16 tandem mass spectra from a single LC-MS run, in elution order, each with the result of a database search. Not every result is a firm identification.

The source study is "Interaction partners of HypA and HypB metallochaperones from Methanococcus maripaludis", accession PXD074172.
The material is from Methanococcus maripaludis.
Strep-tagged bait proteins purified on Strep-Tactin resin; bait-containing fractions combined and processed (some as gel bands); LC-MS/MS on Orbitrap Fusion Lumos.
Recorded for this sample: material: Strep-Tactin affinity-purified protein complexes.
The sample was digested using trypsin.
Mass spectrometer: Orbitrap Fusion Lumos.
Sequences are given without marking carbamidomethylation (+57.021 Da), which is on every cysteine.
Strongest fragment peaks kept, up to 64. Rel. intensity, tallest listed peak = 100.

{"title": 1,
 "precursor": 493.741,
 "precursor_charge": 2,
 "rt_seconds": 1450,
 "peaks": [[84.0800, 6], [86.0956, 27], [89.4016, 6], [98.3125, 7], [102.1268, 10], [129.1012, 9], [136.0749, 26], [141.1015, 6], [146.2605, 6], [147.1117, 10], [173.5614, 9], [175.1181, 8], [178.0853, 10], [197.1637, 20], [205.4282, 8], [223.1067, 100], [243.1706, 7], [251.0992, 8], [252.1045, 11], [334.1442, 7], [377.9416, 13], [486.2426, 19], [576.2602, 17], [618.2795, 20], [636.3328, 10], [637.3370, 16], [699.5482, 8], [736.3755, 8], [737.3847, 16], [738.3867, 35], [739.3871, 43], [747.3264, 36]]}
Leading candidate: none found

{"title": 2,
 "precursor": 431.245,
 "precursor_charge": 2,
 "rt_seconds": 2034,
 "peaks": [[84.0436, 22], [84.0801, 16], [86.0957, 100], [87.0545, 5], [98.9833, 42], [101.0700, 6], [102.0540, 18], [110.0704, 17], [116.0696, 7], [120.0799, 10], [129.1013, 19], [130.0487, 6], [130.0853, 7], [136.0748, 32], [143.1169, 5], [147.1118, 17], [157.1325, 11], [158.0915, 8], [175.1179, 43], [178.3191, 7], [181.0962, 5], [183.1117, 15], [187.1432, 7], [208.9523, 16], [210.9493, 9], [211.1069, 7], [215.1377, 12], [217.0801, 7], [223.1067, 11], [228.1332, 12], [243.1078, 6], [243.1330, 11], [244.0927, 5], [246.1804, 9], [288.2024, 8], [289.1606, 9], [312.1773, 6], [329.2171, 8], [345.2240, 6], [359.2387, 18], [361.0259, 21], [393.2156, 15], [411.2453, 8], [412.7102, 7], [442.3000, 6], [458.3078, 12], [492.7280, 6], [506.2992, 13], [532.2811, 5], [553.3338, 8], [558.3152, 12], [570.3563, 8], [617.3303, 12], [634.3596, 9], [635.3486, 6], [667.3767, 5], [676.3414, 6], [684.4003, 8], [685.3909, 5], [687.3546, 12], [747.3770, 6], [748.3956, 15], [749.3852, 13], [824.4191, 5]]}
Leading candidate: LNQLM[Oxidation]VK
Posterior probability: 99%
Not ruled out: none found
Peak identities:
ion	m/z
imm(L/I)	86.0957
imm(Q-NH3)	84.0436
y1-H2O+	129.1013
y1+	147.1118
imm(K-NH3)	84.0801
y6+	748.3956
y3+	393.2156
y4+	506.2992
b2+	228.1332
y5-NH3+	617.3303
y5+	634.3596
y2+	246.1804
y6-CH4SO+	684.4003
y3-CH4SO+	329.2171
y5-CH4SO+	570.3563
b2-NH3+	211.1069
y1-NH3+	130.0853
y4-CH4SO+	442.3000
imm(Q)	101.0700
imm(N)	87.0545

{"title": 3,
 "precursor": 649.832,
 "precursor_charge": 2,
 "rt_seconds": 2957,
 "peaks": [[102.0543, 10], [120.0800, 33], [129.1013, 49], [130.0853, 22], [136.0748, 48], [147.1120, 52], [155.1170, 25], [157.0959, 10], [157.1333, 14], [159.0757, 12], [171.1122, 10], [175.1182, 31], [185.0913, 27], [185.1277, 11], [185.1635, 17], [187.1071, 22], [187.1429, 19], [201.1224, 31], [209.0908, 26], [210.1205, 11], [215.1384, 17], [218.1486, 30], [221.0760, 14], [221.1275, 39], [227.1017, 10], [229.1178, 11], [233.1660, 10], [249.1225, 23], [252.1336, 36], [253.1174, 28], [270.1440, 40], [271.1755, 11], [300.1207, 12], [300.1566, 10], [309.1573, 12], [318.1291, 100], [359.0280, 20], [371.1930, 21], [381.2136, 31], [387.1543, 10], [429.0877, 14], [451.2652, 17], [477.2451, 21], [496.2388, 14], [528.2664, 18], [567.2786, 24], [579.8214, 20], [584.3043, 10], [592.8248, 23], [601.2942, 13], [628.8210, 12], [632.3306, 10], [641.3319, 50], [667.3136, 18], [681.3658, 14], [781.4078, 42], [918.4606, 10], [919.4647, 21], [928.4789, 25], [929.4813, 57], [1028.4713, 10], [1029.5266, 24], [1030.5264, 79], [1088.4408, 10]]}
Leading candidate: no confident match

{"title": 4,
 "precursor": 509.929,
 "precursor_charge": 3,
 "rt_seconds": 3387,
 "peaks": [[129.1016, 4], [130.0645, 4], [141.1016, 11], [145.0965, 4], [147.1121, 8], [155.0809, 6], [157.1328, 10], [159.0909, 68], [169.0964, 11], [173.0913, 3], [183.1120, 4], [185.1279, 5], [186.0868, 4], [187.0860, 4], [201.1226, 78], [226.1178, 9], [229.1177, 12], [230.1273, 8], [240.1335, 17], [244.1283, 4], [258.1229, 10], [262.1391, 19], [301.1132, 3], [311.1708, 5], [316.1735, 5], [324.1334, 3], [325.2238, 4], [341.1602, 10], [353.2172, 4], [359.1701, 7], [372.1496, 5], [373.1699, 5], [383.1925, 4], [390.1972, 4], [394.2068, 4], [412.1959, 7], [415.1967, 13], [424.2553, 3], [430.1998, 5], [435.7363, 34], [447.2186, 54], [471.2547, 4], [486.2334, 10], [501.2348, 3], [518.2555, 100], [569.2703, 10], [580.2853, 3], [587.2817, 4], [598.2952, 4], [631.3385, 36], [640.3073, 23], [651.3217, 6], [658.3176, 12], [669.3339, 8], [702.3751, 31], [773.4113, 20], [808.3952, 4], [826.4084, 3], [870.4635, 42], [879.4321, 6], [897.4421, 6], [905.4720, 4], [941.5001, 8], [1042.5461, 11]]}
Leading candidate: DLWATAPAAIAGQDK
Posterior probability: 99%
Not ruled out: none found
Peak identities:
ion	m/z
y5+	518.2555
a2+	201.1226
imm(W)	159.0909
y4+	447.2186
y9+	870.4635
y6+	631.3385
y9++	435.7363
y7+	702.3751
b6-H2O+	640.3073
y8+	773.4113
y2+	262.1391
int. APA	240.1335
b3+	415.1967
b6+	658.3176
b2+	229.1177
int. AP-CO	141.1016
int. AP	169.0964
y11+	1042.5461
b5-H2O+	569.2703
int. WA	258.1229
int. WAT-H2O	341.1602
b4+	486.2334
int. AI-CO	157.1328
y10+	941.5001
int. WA-CO	230.1273
y1+	147.1121
int. WAT	359.1701
int. AT-H2O	155.0809
b9-H2O+	879.4321
b9+	897.4421
y6++	316.1735
y3-NH3+	373.1699
int. AI	185.1279
int. AGQD	372.1496
int. APAA	311.1708
y1-H2O+	129.1016
int. PAAI	353.2172
b5+	587.2817
int. GQ	186.0868
int. AT-CO	145.0965
y3+	390.1972
y2-H2O+	244.1283
b8-H2O+	808.3952
y10++	471.2547
int. PAAIA	424.2553
b8+	826.4084
int. AT	173.0913
int. GQD	301.1132

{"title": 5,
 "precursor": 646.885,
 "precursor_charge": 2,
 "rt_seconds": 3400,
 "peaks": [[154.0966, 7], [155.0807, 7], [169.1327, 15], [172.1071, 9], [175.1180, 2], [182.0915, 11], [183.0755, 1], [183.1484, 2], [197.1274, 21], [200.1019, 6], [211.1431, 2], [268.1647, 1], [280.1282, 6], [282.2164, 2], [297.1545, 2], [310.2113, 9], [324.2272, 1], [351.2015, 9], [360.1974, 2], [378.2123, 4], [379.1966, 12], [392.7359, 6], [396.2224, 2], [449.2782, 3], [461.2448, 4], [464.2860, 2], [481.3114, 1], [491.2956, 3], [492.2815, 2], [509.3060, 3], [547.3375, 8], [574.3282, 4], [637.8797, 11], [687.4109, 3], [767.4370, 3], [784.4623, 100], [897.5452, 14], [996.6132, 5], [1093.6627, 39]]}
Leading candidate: QAPVIPLITGQR
Posterior probability: 99%
Not ruled out: none found
Peak identities:
ion	m/z
y7+	784.4623
y10+	1093.6627
int. PV	197.1274
int. PV-CO	169.1327
y8+	897.5452
b4-NH3+	379.1966
b2-H2O+	182.0915
parent-H2O++	637.8797
int. PVI	310.2113
a2+	172.1071
y10++	547.3375
b2+	200.1019
y7++	392.7359
b3-NH3+	280.1282
y9+	996.6132
y5+	574.3282
y4+	461.2448
b4-H2O+	378.2123
y7-NH3+	767.4370
y6+	687.4109
y8++	449.2782
b5+	509.3060
b5-H2O+	491.2956
int. IP	211.1431
b4+	396.2224
b5-NH3+	492.2815
b3+	297.1545
y1+	175.1180
int. IP-CO	183.1484
y3+	360.1974
b2-NH3+	183.0755
int. IPL	324.2272
int. APV	268.1647
a5+	481.3114

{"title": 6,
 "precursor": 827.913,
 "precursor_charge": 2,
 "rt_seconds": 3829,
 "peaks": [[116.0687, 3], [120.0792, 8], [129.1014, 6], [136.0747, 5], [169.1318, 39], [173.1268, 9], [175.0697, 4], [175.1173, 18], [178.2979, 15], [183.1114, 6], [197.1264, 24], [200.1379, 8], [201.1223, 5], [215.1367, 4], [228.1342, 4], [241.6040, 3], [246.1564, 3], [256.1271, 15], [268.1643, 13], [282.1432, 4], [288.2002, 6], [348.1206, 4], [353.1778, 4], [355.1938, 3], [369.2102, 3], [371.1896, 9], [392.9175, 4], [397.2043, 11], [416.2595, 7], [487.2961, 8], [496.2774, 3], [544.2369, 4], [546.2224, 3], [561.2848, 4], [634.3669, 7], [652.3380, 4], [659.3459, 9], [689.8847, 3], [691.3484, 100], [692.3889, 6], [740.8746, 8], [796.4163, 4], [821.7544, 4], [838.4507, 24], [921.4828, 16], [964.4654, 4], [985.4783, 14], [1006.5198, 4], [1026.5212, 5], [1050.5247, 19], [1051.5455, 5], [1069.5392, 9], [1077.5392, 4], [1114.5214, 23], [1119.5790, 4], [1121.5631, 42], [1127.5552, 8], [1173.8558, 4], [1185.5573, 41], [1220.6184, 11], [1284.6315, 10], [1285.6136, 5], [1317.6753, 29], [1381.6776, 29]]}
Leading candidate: SSVPVAEM[Oxidation]FGFAGAIR
Posterior probability: 99%
Not ruled out: none found
Peak identities:
ion	m/z
y13++	691.3484
y11-CH4SO+	1121.5631
y11+	1185.5573
int. VP-CO	169.1318
y13+	1381.6776
y13-CH4SO+	1317.6753
int. VP	197.1264
y8+	838.4507
y10+	1114.5214
y10-CH4SO+	1050.5247
y1+	175.1173
y9-CH4SO+	921.4828
b3-H2O+	256.1271
y9+	985.4783
int. PVA	268.1643
int. PVAE	397.2043
y12+	1284.6315
y13-CH4SO++	659.3459
b4+	371.1896
imm(F)	120.0792
y5+	487.2961
y14++	740.8746
y6+	634.3669
y4+	416.2595
y2+	288.2002
b4-H2O+	353.1778
b2+	175.0697
int. PVAEM[Oxidation]	544.2369
int. AEM[Oxidation]	348.1206
b7-H2O+	652.3380

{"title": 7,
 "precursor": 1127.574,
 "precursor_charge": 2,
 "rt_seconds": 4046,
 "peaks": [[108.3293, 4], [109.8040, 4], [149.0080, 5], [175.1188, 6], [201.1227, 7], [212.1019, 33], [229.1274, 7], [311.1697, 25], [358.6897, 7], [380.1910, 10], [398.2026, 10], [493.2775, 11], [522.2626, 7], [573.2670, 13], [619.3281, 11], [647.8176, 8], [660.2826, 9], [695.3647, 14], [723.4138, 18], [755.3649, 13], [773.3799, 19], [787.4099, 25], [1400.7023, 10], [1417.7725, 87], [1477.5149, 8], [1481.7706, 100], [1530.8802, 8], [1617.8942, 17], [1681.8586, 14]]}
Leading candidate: FDPNVSIPEQINIPAPM[Oxidation]LSR
Posterior probability: 90%
Not ruled out: none found
Peak identities:
ion	m/z
y13+	1481.7706
y13-CH4SO+	1417.7725
int. PNV	311.1697
y7+	787.4099
b7+	773.3799
y7-CH4SO+	723.4138
y15-CH4SO+	1617.8942
int. PEQINI	695.3647
b7-H2O+	755.3649
b5+	573.2670
y5+	619.3281
int. PNVS	398.2026
y4+	522.2626
y1+	175.1188

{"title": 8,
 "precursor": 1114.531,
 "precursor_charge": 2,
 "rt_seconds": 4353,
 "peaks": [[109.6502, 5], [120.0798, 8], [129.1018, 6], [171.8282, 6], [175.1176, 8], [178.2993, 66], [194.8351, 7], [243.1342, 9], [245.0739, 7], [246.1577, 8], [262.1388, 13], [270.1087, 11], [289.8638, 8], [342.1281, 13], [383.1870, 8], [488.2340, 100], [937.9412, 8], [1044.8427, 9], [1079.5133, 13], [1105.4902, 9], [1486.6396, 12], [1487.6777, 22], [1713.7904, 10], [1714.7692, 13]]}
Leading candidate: no peptide assigned

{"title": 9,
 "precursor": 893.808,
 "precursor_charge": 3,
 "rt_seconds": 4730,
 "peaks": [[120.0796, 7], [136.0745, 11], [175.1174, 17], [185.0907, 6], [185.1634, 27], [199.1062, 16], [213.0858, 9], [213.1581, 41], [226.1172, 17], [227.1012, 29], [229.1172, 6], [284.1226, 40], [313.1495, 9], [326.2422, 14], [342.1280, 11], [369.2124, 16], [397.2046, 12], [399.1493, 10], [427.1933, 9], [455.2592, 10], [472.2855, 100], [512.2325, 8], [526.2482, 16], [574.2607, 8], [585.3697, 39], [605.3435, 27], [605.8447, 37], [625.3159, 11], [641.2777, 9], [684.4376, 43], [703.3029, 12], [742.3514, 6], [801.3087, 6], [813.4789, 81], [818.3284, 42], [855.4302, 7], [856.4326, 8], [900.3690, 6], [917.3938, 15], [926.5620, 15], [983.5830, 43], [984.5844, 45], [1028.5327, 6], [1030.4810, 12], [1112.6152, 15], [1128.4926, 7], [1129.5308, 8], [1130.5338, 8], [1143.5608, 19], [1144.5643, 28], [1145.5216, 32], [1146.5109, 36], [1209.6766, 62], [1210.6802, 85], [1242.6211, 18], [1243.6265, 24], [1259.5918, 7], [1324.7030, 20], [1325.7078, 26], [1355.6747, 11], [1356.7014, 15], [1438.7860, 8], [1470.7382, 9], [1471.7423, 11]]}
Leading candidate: VIIPQSNFEDVIDPEGIEVIPVTR
Posterior probability: 99%
Not ruled out: none found
Peak identities:
ion	m/z
y4+	472.2855
y11+ M+1	1210.6802
y7+	813.4789
y11+	1209.6766
y9+ M+1	984.5844
y6+	684.4376
y9+	983.5830
b2+	213.1581
int. PEG	284.1226
y5+	585.3697
y11++ M+1	605.8447
int. PE	227.1012
y11++	605.3435
a2+	185.1634
y12+ M+1	1325.7078
b11+ M+1	1243.6265
y12+	1324.7030
b10+	1143.5608
b11+	1242.6211
y1+	175.1174
int. PQ	226.1172
int. PEGIE	526.2482
int. PE-CO	199.1062
y8+	926.5620
y10+	1112.6152
b3+	326.2422
int. PEGI	397.2046
int. PQSNFE	703.3029
b13+ M+1	1471.7423
int. DPE	342.1280
int. PEGIEV	625.3159
y4-NH3+	455.2592
int. DPEG	399.1493
b13+	1470.7382
int. PQS	313.1495
int. DP	213.0858
int. PQSN	427.1933
int. PQSNF	574.2607
imm(F)	120.0796
b9+	1028.5327
int. DP-CO	185.0907
int. ID	229.1172

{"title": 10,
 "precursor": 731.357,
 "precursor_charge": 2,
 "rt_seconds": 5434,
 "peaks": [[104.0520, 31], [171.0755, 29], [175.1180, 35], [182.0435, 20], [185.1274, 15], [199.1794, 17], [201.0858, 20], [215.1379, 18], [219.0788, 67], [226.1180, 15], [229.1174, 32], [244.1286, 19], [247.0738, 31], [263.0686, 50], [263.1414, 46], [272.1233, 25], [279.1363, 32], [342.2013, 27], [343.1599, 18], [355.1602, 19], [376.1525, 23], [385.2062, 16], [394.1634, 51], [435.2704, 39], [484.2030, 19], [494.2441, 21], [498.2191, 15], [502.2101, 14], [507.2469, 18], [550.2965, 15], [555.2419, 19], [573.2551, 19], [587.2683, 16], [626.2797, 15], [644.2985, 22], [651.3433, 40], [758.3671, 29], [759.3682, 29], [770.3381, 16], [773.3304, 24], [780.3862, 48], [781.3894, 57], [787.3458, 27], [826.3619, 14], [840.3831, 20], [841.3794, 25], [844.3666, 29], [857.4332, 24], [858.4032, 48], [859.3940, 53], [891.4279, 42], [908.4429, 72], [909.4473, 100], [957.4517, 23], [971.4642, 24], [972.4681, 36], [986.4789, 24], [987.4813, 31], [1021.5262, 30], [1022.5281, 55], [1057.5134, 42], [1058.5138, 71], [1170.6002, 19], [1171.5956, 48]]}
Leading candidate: AATEEAAEALIEML
Posterior probability: 99%
Not ruled out: none found
Peak identities:
ion	m/z
y2+	263.1414
imm(M)	104.0520
b9+	844.3666
b8+	773.3304
b10+	957.4517
b3+	244.1286
b6+	573.2551
b4-H2O+	355.1602
b5-H2O+	484.2030
b6-H2O+	555.2419
b3-H2O+	226.1180
b7-H2O+	626.2797
b9-H2O+	826.3619
b5+	502.2101

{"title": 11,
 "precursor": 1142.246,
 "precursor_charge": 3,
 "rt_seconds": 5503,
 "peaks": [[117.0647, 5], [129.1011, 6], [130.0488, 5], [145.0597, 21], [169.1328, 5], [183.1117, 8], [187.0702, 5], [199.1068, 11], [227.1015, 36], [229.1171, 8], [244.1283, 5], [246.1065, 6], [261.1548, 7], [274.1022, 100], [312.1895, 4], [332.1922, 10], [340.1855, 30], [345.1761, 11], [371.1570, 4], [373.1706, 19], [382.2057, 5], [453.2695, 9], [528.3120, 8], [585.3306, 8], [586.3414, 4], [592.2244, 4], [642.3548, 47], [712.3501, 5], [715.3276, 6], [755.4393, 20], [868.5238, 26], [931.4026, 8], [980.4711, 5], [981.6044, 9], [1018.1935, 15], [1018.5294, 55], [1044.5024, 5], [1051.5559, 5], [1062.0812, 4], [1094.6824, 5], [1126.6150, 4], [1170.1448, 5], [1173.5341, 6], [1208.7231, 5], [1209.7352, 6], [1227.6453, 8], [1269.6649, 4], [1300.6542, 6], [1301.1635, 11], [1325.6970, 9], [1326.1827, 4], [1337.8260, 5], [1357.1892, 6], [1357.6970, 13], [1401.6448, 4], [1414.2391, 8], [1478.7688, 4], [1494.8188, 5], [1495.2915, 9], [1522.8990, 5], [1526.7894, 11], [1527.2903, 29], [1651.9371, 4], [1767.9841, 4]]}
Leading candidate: SGEVPEILM[Oxidation]DSEIELDEADKNLILIGGPVANK
Posterior probability: 50%
Not ruled out: SGEVPEIIM[Oxidation]DSEIELDEADKNLILIGGPVANK (50%)
These differ only by I and L, which have the same mass.
Peak identities, assuming the first:
ion	m/z
b3+	274.1022
y7+	642.3548
int. PE	227.1015
int. PEI	340.1855
y28++ M+1	1527.2903
y9+	868.5238
b2+	145.0597
y8+	755.4393
b4+	373.1706
y25++ M+1	1357.6970
a4+	345.1761
int. PE-CO	199.1068
y24++ M+1	1301.1635
y28++	1526.7894
y3+	332.1922
y10+	981.6044
int. PEIL	453.2695
y5+	528.3120
y6+	585.3306
int. EV	229.1171
y2+	261.1548
y1-H2O+	129.1011
y25++	1357.1892
a3+	246.1065
int. PEILM[Oxidation]D	715.3276
y24++	1300.6542
y12+ M+1	1209.7352
y2-NH3+	244.1283
y11+	1094.6824
int. GE	187.0702
int. PVAN	382.2057
b7+	712.3501
y12+	1208.7231
y15+	1522.8990
a2+	117.0647
y16+	1651.9371

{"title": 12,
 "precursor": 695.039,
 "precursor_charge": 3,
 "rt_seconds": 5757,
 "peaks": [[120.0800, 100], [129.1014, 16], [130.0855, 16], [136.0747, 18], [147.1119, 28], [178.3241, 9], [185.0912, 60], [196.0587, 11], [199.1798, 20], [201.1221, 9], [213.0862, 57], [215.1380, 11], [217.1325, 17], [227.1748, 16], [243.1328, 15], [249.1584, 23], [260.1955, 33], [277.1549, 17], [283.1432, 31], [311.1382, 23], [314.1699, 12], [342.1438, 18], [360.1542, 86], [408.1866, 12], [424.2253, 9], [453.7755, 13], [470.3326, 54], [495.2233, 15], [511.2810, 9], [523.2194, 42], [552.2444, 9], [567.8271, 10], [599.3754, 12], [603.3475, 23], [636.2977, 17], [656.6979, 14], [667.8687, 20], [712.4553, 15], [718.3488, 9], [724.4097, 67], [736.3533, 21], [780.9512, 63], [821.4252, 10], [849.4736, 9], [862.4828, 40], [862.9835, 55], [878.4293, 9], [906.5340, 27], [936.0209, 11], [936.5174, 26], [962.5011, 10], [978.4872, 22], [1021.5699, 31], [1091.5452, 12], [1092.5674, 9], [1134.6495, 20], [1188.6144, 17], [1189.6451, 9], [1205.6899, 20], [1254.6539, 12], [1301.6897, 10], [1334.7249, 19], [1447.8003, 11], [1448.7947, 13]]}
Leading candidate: DPFYILEALDGHLEPILK
Posterior probability: 99%
Not ruled out: none found
Peak identities:
ion	m/z
imm(F)	120.0800
b3+	360.1542
y13++	724.4097
y14++	780.9512
a2+	185.0912
b2+	213.0862
y15++ M+1	862.9835
y4+	470.3326
b4+	523.2194
y15++	862.4828
y2+	260.1955
y9+	1021.5699
int. FY-CO	283.1432
y1+	147.1119
y8+	906.5340
int. YI-CO	249.1584
int. FY	311.1382
y11++	603.3475
y10+	1134.6495
int. IL-CO	199.1798
y11+	1205.6899
y12++	667.8687
y12+	1334.7249
imm(Y)	136.0747
b3-H2O+	342.1438
int. YI	277.1549
b5+	636.2977
y1-NH3+	130.0855
y1-H2O+	129.1014
int. IL	227.1748
a4+	495.2233
y6+	712.4553
int. LE	243.1328
y17+++	656.6979
y8++	453.7755
y13+ M+1	1448.7947
y5+	599.3754
int. LEA	314.1699
y16++	936.0209
int. LE-CO	215.1380
y13+	1447.8003
y10++	567.8271
int. FYI	424.2253
b7+	878.4293
y9++	511.2810

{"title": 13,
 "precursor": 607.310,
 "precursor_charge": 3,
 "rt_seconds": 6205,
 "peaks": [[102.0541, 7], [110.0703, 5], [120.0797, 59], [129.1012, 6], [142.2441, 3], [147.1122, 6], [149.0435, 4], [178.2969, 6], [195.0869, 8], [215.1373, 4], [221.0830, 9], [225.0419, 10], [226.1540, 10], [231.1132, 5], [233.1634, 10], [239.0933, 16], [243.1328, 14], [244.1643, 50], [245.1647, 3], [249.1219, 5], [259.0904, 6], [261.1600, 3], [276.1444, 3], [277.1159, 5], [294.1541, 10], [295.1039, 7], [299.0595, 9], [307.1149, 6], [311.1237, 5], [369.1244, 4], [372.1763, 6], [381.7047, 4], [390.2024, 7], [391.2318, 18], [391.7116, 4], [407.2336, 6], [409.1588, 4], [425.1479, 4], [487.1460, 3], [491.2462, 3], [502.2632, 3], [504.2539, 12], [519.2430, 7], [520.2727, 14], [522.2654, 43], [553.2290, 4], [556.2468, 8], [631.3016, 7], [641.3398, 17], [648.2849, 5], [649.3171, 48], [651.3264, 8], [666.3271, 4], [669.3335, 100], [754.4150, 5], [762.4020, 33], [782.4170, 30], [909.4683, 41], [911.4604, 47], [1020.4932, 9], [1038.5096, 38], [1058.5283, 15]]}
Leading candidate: HGVIDFIEFLEEFPK
Posterior probability: 99%
Not ruled out: none found
Peak identities:
ion	m/z
b6+	669.3335
imm(F)	120.0797
y2+	244.1643
y5+	649.3171
b8+	911.4604
b5+	522.2654
y7+	909.4683
y8+	1038.5096
y6+	762.4020
b7+	782.4170
y3+	391.2318
a6+	641.3398
b9+	1058.5283
int. IE	243.1328
y4+	520.2727
b5-H2O+	504.2539
y2-H2O+	226.1540
b3+	294.1541
int. FI-CO	233.1634
y8-H2O+	1020.4932
b6-H2O+	651.3264
b2+	195.0869
y5-H2O+	631.3016
int. EFLE	519.2430
int. FIE	390.2024
imm(E)	102.0541
int. LEE	372.1763
y1+	147.1122
y1-H2O+	129.1012
int. EE	259.0904
imm(H)	110.0703
int. EF	277.1159
int. EF-CO	249.1219
int. IE-CO	215.1373
b7++	391.7116
y6++	381.7047
y4-H2O+	502.2632
b3-H2O+	276.1444
int. FI	261.1600
y2+ M+1	245.1647

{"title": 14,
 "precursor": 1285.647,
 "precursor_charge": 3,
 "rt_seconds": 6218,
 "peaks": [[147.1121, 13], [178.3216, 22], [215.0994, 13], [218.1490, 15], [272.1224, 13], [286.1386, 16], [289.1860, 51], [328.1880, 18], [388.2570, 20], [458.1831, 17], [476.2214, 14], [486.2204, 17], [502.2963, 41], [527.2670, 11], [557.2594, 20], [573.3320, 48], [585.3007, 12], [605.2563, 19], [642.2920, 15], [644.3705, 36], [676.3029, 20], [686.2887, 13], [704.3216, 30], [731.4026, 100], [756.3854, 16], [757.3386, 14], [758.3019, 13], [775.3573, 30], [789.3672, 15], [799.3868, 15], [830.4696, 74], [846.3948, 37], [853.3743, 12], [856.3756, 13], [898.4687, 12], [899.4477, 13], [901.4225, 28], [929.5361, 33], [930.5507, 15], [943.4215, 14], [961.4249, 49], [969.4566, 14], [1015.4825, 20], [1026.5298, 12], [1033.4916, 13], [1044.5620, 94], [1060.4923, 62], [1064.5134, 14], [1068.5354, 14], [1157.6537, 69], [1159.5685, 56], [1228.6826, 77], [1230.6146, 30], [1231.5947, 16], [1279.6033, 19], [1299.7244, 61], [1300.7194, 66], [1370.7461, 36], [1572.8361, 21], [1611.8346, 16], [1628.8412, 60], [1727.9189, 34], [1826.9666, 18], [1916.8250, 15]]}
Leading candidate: no confident match

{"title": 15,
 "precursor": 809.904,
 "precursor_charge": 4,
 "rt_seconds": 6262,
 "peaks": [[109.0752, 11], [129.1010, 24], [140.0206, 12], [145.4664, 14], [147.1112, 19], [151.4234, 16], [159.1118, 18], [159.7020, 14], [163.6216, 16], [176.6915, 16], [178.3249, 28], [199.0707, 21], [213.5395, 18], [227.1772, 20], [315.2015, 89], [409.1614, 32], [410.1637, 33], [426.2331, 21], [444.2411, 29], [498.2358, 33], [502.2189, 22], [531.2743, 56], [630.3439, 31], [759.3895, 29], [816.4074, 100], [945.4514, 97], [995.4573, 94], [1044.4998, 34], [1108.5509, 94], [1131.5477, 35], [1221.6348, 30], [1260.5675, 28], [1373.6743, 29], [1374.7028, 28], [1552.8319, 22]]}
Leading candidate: KLSFSSSEEIISNVENVLESVEGEVSEPAK
Posterior probability: 90%
Not ruled out: none found
Peak identities:
ion	m/z
y8+	816.4074
y9+	945.4514
b9+	995.4573
b10+	1108.5509
y3+	315.2015
y5+	531.2743
y11+	1131.5477
b9++	498.2358
y6+	630.3439
b11+	1221.6348
y4+	444.2411
y7+	759.3895
y13+	1373.6743
y1-H2O+	129.1010
y4-H2O+	426.2331
y1+	147.1112

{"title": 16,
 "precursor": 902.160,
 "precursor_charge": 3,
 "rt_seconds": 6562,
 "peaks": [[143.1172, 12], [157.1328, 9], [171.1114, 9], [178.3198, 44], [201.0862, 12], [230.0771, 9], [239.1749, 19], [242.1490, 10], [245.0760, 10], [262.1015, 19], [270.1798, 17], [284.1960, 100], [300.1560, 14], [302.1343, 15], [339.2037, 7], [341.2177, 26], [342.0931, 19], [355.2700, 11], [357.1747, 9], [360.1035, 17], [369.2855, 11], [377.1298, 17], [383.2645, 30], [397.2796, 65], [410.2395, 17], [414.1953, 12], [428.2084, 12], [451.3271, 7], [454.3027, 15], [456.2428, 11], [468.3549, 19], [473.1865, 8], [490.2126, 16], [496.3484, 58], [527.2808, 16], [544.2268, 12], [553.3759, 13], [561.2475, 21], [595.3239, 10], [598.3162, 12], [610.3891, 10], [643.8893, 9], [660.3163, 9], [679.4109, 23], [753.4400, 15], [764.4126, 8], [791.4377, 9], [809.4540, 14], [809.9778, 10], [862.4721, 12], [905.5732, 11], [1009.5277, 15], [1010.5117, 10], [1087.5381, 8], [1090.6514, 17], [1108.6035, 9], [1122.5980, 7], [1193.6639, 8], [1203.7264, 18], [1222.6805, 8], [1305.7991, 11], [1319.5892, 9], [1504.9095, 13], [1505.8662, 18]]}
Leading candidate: no reliable match